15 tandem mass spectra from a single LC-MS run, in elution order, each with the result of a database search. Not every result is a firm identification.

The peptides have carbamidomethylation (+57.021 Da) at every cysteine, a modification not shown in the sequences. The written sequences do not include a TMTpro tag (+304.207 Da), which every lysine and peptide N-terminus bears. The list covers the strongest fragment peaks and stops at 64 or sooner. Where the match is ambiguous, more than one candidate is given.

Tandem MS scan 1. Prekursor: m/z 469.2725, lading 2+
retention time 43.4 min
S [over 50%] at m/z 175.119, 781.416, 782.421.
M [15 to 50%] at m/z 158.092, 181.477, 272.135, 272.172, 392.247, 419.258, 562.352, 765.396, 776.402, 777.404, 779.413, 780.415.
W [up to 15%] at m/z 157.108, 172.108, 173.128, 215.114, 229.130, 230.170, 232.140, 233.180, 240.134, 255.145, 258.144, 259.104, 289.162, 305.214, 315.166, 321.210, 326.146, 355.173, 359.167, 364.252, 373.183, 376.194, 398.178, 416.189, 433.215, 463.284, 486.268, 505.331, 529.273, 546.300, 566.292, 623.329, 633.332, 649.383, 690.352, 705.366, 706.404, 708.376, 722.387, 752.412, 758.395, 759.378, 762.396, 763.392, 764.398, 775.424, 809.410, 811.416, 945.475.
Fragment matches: 175.119 is y1, 158.092 is y1-NH3, 392.247 is b1, 272.135 is y3-NH3, 562.352 is b3, 416.189 is y5-NH3, 546.300 is y6, 215.114 is y2-NH3, 305.214 is tag ion, 433.215 is y5, 359.167 is y4-NH3, 289.162 is y3, 505.331 is b2, 259.104 is int(GSGG), 649.383 is b4, 706.404 is b5, 529.273 is y6-NH3, 232.140 is y2, 258.144 is int(LGS), 240.134 is int(LGS-H2O), 157.108 is y1-H2O, 376.194 is y4, 364.252 is a1, 315.166 is int(LGSG)
Candidate: SLGSGGR
Match probability: 99%
Other candidates: -

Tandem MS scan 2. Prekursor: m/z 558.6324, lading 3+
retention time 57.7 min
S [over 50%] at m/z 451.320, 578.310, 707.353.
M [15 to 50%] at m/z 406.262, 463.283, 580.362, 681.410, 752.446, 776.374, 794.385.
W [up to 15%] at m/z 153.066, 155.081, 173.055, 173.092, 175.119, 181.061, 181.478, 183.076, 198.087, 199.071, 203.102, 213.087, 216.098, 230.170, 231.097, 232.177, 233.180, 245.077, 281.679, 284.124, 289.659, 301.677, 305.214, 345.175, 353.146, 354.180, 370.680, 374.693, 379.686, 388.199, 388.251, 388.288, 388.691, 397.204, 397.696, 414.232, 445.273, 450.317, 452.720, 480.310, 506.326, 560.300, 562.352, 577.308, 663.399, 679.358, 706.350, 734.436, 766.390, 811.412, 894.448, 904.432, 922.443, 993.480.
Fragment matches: 578.310 is b3, 707.353 is b4, 451.320 is y1, 580.362 is y2, 681.410 is y3, 794.385 is b5, 776.374 is b5-H2O, 463.283 is b2, 752.446 is y4, 406.262 is b1, 679.358 is a4, 305.214 is tag ion, 216.098 is int(SQ), 922.443 is b6, 562.352 is y2-H2O, 766.390 is a5, 734.436 is y4-H2O, 281.679 is y2-H2O++, 894.448 is a6, 203.102 is int(TE-CO), 198.087 is int(SQ-H2O), 155.081 is int(AT-H2O), 245.077 is int(DE), 213.087 is int(TE-H2O), 173.055 is int(GD), 993.480 is b7, 904.432 is b6-H2O, 663.399 is y3-H2O, 560.300 is b3-H2O, 445.273 is b2-H2O, 173.092 is int(AT), 231.097 is int(TE)
Candidate: TGDESQATEK
Match probability: 99%
Other candidates: -

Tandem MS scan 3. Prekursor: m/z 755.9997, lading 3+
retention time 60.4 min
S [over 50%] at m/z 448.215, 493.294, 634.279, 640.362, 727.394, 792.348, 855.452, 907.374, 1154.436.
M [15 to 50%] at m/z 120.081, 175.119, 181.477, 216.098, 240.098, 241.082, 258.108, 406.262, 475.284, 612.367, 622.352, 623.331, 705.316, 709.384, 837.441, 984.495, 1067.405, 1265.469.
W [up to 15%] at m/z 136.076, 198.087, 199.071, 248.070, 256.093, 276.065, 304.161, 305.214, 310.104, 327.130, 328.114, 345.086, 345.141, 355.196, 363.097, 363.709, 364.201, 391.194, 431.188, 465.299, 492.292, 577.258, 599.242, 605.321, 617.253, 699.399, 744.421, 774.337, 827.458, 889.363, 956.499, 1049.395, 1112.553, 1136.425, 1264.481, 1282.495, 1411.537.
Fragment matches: 792.348 is y8, 640.362 is b3, 493.294 is b2, 1154.436 is y11, 634.279 is y6, 448.215 is y4, 727.394 is b4, 907.374 is y9, 855.452 is b5, 1067.405 is y10, 984.495 is b6, 705.316 is y7, 175.119 is y1, 612.367 is a3, 709.384 is b4-H2O, 120.081 is immonium F, 406.262 is b1, 475.284 is b2-H2O, 240.098 is int(QE-H2O), 1265.469 is y12-NH3, 216.098 is y4-NH3++, 622.352 is b3-H2O, 258.108 is int(QE), 837.441 is b5-H2O, 827.458 is a5, 1282.495 is y12, 699.399 is a4, 1136.425 is y11-H2O, 363.097 is int(SCD), 248.070 is int(SC), 577.258 is y5, 617.253 is y6-NH3, 889.363 is y9-H2O, 1112.553 is b7, 774.337 is y8-H2O, 431.188 is y4-NH3, 956.499 is a6, 1411.537 is y13, 276.065 is int(CD), 304.161 is y2, 345.141 is int(SQE), 345.086 is int(SCD-H2O), 305.214 is tag ion, 1264.481 is y12-H2O, 391.194 is y3, 327.130 is int(SQE-H2O), 465.299 is a2, 1049.395 is y10-H2O
Candidate: TSFSQEQSCDSAGEGSER
Match probability: 99%
Other candidates: -

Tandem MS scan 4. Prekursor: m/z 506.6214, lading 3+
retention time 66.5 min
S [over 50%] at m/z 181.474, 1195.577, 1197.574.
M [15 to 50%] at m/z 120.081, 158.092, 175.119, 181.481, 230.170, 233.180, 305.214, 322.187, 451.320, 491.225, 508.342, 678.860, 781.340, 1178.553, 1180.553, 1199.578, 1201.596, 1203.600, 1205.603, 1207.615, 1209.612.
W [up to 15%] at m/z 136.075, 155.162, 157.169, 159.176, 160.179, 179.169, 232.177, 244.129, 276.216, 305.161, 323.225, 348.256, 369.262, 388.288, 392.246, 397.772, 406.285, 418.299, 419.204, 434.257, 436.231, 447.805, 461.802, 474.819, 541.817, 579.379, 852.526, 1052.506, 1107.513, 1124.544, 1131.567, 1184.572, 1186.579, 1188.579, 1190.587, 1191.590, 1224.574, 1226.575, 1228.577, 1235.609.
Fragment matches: 175.119 is y1, 305.214 is tag ion, 781.340 is y6, 120.081 is immonium F, 158.092 is y1-NH3, 322.187 is y2, 461.802 is b3++, 369.262 is b1++, 541.817 is b4++, 305.161 is y2-NH3, 436.231 is y3, 419.204 is y3-NH3, 397.772 is b2++
Candidate: KGQCNFR
Match probability: 99%
Other candidates: -

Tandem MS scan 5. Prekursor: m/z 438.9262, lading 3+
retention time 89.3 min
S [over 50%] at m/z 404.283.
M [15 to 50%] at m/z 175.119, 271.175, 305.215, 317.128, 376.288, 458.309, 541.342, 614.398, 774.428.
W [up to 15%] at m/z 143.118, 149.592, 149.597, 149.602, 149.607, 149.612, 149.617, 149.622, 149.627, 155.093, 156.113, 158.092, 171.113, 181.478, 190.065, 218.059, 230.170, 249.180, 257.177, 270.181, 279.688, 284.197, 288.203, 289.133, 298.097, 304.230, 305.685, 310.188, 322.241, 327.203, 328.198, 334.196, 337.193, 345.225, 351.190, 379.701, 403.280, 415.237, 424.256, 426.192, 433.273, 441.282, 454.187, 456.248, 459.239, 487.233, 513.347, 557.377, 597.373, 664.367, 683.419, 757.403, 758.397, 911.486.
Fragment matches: 404.283 is b1, 376.288 is a1, 614.398 is y6, 305.215 is tag ion, 774.428 is y7, 175.119 is y1, 458.309 is y4, 541.342 is b2, 317.128 is int(CGV), 271.175 is b2++, 158.092 is y1-NH3, 345.225 is y3, 218.059 is int(CG), 328.198 is y3-NH3, 441.282 is y4-NH3, 513.347 is a2, 557.377 is y5, 379.701 is b4++, 911.486 is y8, 143.118 is int(LG-CO), 298.097 is int(HC), 171.113 is int(LG), 351.190 is b3++, 327.203 is int(GVLG), 270.181 is int(GVL), 757.403 is y7-NH3, 456.248 is y8++, 288.203 is y2, 758.397 is b4, 190.065 is int(CG-CO), 597.373 is y6-NH3, 284.197 is int(LGL), 454.187 is int(HCGV)
Candidate: VHCGVLGLR
Match probability: 99%
Other candidates: -

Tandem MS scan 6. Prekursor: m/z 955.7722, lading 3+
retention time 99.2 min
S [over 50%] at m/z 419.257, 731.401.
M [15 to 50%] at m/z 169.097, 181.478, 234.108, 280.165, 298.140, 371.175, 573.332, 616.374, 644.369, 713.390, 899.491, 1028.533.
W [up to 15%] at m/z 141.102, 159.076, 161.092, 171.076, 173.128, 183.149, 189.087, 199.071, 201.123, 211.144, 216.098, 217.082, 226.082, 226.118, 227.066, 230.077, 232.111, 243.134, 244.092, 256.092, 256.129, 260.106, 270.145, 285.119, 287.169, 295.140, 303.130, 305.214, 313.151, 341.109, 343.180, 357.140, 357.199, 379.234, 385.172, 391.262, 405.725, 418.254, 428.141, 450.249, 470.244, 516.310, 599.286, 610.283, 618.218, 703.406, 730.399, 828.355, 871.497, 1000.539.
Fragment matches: 419.257 is b1, 731.401 is b5, 644.369 is b4, 1028.533 is b8, 371.175 is int(PLC), 298.140 is int(PAE), 713.390 is b5-H2O, 573.332 is b3, 169.097 is int(PA), 234.108 is y2, 616.374 is a4, 899.491 is b7, 183.149 is int(PL-CO), 232.111 is int(CV-CO), 211.144 is int(PL), 703.406 is a5, 391.262 is a1, 599.286 is int(PLCVE), 217.082 is y2-NH3, 141.102 is int(PA-CO), 173.128 is int(SL-CO), 260.106 is int(CV), 216.098 is y2-H2O, 305.214 is tag ion, 385.172 is int(SPAE), 256.129 is int(ASP), 189.087 is int(ST), 470.244 is int(PLCV), 230.077 is int(ND), 171.076 is int(ST-H2O), 159.076 is int(AS), 161.092 is int(ST-CO), 1000.539 is a8, 303.130 is y3-H2O, 201.123 is int(SL), 226.082 is int(EN-H2O), 871.497 is a7, 244.092 is int(EN), 313.151 is int(PGAS), 226.118 is int(PGA), 243.134 is int(LE), 516.310 is b2
Candidate: NPGASPAEPLCVENDSSSLEDASTN
Match probability: 90%
Other candidates: -

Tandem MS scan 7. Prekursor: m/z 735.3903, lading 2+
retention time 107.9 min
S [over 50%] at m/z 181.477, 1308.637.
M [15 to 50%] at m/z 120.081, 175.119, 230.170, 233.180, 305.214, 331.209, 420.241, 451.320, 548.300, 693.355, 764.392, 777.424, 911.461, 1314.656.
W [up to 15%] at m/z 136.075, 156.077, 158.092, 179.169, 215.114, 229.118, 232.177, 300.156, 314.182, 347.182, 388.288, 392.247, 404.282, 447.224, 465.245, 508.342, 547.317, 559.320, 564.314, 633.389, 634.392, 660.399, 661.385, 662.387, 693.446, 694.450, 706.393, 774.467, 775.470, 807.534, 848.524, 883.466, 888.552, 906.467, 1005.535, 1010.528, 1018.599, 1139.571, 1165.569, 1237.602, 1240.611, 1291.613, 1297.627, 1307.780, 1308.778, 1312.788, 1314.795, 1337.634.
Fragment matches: 777.424 is y7, 331.209 is y3, 764.392 is b4, 911.461 is b5, 305.214 is tag ion, 175.119 is y1, 120.081 is immonium F, 693.355 is b3, 1005.535 is y9, 465.245 is b1, 1010.528 is b6, 1139.571 is b7, 447.224 is int(VEAF), 906.467 is y8, 559.320 is y5, 564.314 is b2, 215.114 is y2-NH3, 158.092 is y1-NH3, 706.393 is y6, 300.156 is int(VEA), 883.466 is a5, 314.182 is y3-NH3
Candidate: CVEAFVEVGR
Match probability: 99%
Other candidates: -

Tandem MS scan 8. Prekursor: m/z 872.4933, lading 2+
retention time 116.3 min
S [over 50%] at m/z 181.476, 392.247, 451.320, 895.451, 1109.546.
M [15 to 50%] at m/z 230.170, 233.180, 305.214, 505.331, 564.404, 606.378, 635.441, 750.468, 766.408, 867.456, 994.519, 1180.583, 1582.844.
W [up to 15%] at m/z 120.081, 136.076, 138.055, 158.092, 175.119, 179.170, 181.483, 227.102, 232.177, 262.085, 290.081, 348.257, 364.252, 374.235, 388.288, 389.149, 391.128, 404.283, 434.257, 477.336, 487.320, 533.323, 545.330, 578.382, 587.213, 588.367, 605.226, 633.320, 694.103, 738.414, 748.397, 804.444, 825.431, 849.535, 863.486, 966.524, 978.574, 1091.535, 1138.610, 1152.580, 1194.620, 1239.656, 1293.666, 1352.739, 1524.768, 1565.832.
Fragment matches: 451.320 is y1, 895.451 is b5, 1180.583 is b8, 305.214 is tag ion, 505.331 is b2, 994.519 is b6, 750.468 is y4, 564.404 is y2, 766.408 is b4, 867.456 is a5, 1293.666 is b9, 849.535 is y5, 487.320 is b2-H2O, 966.524 is a6, 477.336 is a2, 391.128 is int(NM[Oxidation]E), 978.574 is y6, 748.397 is b4-H2O, 1239.656 is y8, 738.414 is a4, 863.486 is prec-H2O++, 404.283 is b1
Candidate: VTNM[Oxidation]EVADLK
Match probability: 50%
Other candidates: VTNM[Oxidation]EVALDK, probability 25%; another sequence or form, probability 25%
These differ by one swap of neighbours.

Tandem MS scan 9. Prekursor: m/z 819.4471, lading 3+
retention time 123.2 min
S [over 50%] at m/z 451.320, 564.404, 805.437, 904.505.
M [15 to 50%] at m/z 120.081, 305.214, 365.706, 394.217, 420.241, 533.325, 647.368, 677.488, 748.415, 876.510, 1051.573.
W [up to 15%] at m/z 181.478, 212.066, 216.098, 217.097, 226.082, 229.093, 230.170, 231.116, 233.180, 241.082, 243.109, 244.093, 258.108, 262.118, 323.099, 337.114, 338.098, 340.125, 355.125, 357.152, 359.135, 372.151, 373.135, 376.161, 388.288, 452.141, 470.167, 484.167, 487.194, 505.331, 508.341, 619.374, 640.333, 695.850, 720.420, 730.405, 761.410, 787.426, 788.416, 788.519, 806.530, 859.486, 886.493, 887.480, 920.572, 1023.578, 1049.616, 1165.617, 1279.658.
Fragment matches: 564.404 is y2, 805.437 is b5, 451.320 is y1, 904.505 is b6, 647.368 is b3, 420.241 is b1, 876.510 is a6, 120.081 is immonium F, 677.488 is y3, 1051.573 is b7, 533.325 is b2, 748.415 is b4, 305.214 is tag ion, 787.426 is b5-H2O, 920.572 is y5, 226.082 is int(EN-H2O), 244.093 is int(EN), 1165.617 is b8, 355.125 is int(ENE-H2O), 262.118 is int(FN), 806.530 is y4, 720.420 is a4, 788.416 is b5-NH3, 229.093 is int(NN), 887.480 is b6-NH3, 1049.616 is y6, 1023.578 is a7, 243.109 is int(NQ), 1279.658 is b9, 730.405 is b4-H2O, 373.135 is int(ENE), 619.374 is a3, 372.151 is int(NQE), 505.331 is a2, 886.493 is b6-H2O, 788.519 is y4-H2O, 376.161 is int(FNN), 357.152 is int(NNQ), 258.108 is int(QE), 216.098 is int(NT)
Candidate: DLNTGVFNNQENEILK
Match probability: 99%
Other candidates: -

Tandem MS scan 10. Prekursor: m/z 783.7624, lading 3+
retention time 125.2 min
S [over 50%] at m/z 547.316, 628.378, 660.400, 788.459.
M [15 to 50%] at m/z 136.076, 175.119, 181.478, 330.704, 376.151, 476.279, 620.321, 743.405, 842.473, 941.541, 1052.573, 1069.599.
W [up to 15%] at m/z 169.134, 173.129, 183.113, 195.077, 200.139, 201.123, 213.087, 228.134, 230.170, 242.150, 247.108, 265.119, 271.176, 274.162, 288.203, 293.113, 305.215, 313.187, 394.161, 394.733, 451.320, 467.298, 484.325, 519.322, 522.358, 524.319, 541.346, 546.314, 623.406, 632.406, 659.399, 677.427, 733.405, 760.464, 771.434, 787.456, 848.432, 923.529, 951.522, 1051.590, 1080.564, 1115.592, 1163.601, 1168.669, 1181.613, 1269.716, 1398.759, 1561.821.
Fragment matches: 788.459 is b5, 547.316 is b3, 628.378 is y6, 660.400 is b4, 842.473 is y8, 136.076 is immonium Y, 941.541 is y9, 1069.599 is y10, 743.405 is y7, 376.151 is int(YET-H2O), 476.279 is b2, 175.119 is y1, 1052.573 is y10-NH3, 951.522 is b6, 1163.601 is b8-H2O, 541.346 is y5, 1269.716 is y12, 1080.564 is b7, 1168.669 is y11, 519.322 is a3, 293.113 is int(YE), 484.325 is y4, 228.134 is int(VQ), 1051.590 is y10-H2O, 632.406 is a4, 760.464 is a5, 173.129 is int(TV-CO), 467.298 is y4-NH3, 271.176 is y5++, 313.187 is int(ALQ), 923.529 is y9-H2O, 265.119 is int(YE-CO), 183.113 is int(TV-H2O), 200.139 is int(VQ-CO), 1561.821 is y14, 201.123 is int(TV), 771.434 is b5-NH3, 305.215 is tag ion, 394.161 is int(YET), 242.150 is int(LQ), 1398.759 is y13, 288.203 is y2, 524.319 is y5-NH3, 1181.613 is b8
Candidate: GNALQYETVQVVDSGPVLR
Match probability: 99%
Other candidates: -

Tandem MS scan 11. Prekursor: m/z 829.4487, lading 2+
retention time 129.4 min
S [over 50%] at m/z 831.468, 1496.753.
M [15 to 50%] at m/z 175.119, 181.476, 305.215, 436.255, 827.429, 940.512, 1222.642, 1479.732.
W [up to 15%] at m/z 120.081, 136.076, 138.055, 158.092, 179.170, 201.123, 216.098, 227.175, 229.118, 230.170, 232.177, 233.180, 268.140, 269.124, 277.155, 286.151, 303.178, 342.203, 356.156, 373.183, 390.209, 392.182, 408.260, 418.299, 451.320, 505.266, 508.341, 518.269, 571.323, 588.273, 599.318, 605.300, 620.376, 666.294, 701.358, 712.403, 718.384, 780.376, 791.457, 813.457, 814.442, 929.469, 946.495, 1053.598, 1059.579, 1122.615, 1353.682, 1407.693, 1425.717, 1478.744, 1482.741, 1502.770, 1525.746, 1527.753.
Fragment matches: 831.468 is y7, 827.429 is b4, 436.255 is b1, 175.119 is y1, 940.512 is b5, 1222.642 is y10, 305.215 is tag ion, 946.495 is y8, 392.182 is int(YLD), 599.318 is b2, 216.098 is int(SQ), 408.260 is a1, 1059.579 is y9, 605.300 is y5, 718.384 is y6, 373.183 is y3-NH3, 390.209 is y3, 136.076 is immonium Y, 712.403 is b3, 286.151 is y2-NH3, 929.469 is y8-NH3, 813.457 is y7-H2O, 1053.598 is b6, 571.323 is a2, 158.092 is y1-NH3, 303.178 is y2, 505.266 is int(YLDL), 518.269 is y4, 229.118 is int(LD), 814.442 is y7-NH3, 201.123 is int(LS), 342.203 is int(LDL), 588.273 is y5-NH3, 1122.615 is b7-H2O, 701.358 is y6-NH3, 277.155 is int(YL), 227.175 is int(LL)
Candidate: MYLDLLSQSQR
Match probability: 99%
Other candidates: -

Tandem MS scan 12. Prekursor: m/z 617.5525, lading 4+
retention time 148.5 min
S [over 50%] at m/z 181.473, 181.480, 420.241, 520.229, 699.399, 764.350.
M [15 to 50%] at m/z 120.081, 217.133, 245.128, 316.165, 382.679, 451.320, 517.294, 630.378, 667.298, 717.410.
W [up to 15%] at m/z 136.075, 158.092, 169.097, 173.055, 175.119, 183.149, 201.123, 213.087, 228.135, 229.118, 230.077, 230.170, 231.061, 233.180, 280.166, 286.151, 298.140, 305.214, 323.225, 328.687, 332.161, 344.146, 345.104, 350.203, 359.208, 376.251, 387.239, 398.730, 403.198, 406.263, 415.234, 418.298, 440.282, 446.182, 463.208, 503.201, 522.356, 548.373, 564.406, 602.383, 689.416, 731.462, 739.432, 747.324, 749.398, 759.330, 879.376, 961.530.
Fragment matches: 764.350 is y6, 420.241 is b1, 520.229 is y4, 699.399 is b4-H2O, 667.298 is y5, 717.410 is b4, 217.133 is int(PF-CO), 630.378 is b3, 517.294 is b2, 245.128 is int(PF), 382.679 is y6++, 316.165 is int(PFA), 120.081 is immonium F, 175.119 is y1, 305.214 is tag ion, 345.104 is int(GGDD), 602.383 is a3, 201.123 is int(LS), 879.376 is y7, 230.077 is int(GGD), 747.324 is y6-NH3, 689.416 is a4, 229.118 is int(DL), 463.208 is y3, 231.061 is int(DD), 415.234 is int(PFAV), 286.151 is y2-NH3, 332.161 is int(SPF), 228.135 is int(AVG), 213.087 is int(DP), 503.201 is y4-NH3, 446.182 is y3-NH3, 173.055 is int(GD), 961.530 is b6, 158.092 is y1-NH3, 403.198 is int(SPFA), 344.146 is int(DDL)
Candidate: DPLSPFAVGGDDLDPFGCQR
Match probability: 99%
Other candidates: -

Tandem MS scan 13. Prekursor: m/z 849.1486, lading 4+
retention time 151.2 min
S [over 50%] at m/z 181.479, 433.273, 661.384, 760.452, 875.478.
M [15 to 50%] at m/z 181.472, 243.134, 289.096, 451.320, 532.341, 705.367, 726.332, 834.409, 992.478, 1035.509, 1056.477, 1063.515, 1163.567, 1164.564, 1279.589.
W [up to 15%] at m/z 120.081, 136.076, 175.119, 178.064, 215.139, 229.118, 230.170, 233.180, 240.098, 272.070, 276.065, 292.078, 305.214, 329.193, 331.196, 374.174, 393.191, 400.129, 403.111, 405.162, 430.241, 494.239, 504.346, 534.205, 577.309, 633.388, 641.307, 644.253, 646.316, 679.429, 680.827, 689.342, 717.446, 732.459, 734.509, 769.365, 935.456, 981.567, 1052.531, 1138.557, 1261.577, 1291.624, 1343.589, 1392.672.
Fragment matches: 661.384 is b3, 433.273 is b1, 875.478 is b5, 760.452 is b4, 992.478 is y9-CH4SO, 532.341 is b2, 705.367 is y6-CH4SO, 1056.477 is y9, 243.134 is int(LE), 834.409 is y7-CH4SO, 1035.509 is b6, 289.096 is int(CQ), 1279.589 is y12-CH4SO, 1063.515 is y10-CH4SO, 1164.564 is y11-CH4SO, 1163.567 is b7, 577.309 is y5-CH4SO, 494.239 is y4, 430.241 is y4-CH4SO, 641.307 is y5, 935.456 is y8-CH4SO, 175.119 is y1, 1392.672 is y13-CH4SO, 120.081 is immonium F, 1291.624 is b8, 292.078 is int(CM), 305.214 is tag ion, 769.365 is y6, 329.193 is y3-CH4SO, 276.065 is int(DC), 405.162 is int(CML), 215.139 is int(LE-CO), 534.205 is int(CMLE), 504.346 is a2, 374.174 is int(MLE), 633.388 is a3, 229.118 is int(VE), 732.459 is a4, 393.191 is y3, 1343.589 is y12
Candidate: QVEVDCQQCMLEILDTAGTEQFTAM[Oxidation]R
Match probability: 99%
Other candidates: -

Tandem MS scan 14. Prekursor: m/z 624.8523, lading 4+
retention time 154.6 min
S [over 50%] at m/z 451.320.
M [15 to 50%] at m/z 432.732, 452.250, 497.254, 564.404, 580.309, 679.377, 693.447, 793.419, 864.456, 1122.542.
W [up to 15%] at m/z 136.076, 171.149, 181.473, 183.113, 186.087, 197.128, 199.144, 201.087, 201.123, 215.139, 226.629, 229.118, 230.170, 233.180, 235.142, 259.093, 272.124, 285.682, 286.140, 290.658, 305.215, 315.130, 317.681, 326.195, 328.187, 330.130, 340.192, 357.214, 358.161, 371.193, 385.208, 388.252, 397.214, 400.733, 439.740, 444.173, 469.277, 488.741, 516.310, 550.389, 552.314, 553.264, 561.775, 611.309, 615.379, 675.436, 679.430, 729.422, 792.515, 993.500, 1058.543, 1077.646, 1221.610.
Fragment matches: 451.320 is y1, 580.309 is b2, 564.404 is y2, 452.250 is b1, 693.447 is y3, 679.377 is b3, 1122.542 is b7, 793.419 is b4, 864.456 is b5, 272.124 is int(VGD), 305.215 is tag ion, 229.118 is int(EV), 259.093 is int(EE), 792.515 is y4, 516.310 is b2-CH4SO, 201.123 is int(EV-CO), 993.500 is b6, 675.436 is y3-H2O, 171.149 is int(VV-CO), 201.087 is int(AE), 444.173 is int(NAEE), 199.144 is int(VV), 330.130 is int(AEE), 286.140 is int(GDL), 385.208 is int(VGDL), 388.252 is y4-NH3++, 1221.610 is b8, 315.130 is int(NAE), 186.087 is int(NA), 371.193 is int(VVGD), 1058.543 is b7-CH4SO, 358.161 is int(EEV), 729.422 is b4-CH4SO, 615.379 is b3-CH4SO, 1077.646 is y7, 552.314 is a2, 328.187 is int(EVV)
Candidate: M[Oxidation]QVNAEEVVVGDLVEIK
Match probability: 99%
Other candidates: -

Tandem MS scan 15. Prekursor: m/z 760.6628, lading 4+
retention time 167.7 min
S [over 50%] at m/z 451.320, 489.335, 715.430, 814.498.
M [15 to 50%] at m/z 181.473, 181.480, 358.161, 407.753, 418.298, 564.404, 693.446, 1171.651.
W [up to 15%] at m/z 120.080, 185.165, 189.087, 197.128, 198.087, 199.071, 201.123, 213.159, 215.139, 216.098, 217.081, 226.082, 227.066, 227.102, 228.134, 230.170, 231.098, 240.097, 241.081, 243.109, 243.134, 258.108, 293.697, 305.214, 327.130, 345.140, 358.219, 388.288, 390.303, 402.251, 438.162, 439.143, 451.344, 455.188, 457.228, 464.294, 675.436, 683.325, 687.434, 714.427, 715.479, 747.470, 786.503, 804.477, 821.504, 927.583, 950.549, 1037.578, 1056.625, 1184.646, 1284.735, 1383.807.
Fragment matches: 814.498 is b5, 715.430 is b4, 451.320 is y1, 489.335 is b2, 564.404 is y2, 418.298 is b1, 358.161 is int(LED), 693.446 is y3, 1171.651 is b8, 927.583 is b6, 327.130 is int(NTE-H2O), 1284.735 is b9, 305.214 is tag ion, 243.134 is int(LE), 120.080 is immonium F, 821.504 is y4, 804.477 is y4-NH3, 258.108 is int(EQ), 390.303 is a1, 1037.578 is y6, 786.503 is a5, 227.102 is int(PE), 683.325 is int(PEVLED), 216.098 is int(NT), 240.097 is int(EQ-H2O), 217.081 is int(SE), 243.109 is int(QN), 215.139 is int(LE-CO), 1383.807 is b10, 1184.646 is y7, 345.140 is int(NTE), 1056.625 is b7, 198.087 is int(NT-H2O), 185.165 is int(VL-CO), 675.436 is y3-H2O, 199.071 is int(SE-H2O), 687.434 is a4, 228.134 is int(VQ), 213.159 is int(VL), 402.251 is y4-H2O++, 231.098 is int(TE), 457.228 is int(VLED), 950.549 is y5, 189.087 is int(SE-CO)
Candidate: LAPEVLEDLVQNTEFSEQELK
Match probability: 99%
Other candidates: -

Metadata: Organisms in this study: Homo sapiens and Mus musculus. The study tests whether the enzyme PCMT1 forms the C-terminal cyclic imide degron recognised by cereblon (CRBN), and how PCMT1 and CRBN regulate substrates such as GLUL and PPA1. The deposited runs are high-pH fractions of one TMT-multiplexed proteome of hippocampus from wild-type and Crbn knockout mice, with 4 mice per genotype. The sample: run type: fraction series; material: hippocampus; tmt channels: wild type and Crbn knockout mice (4 each); fraction: 4. Cleaved with trypsin. The fragmentation method was HCD, and the measurements were made on Orbitrap Eclipse.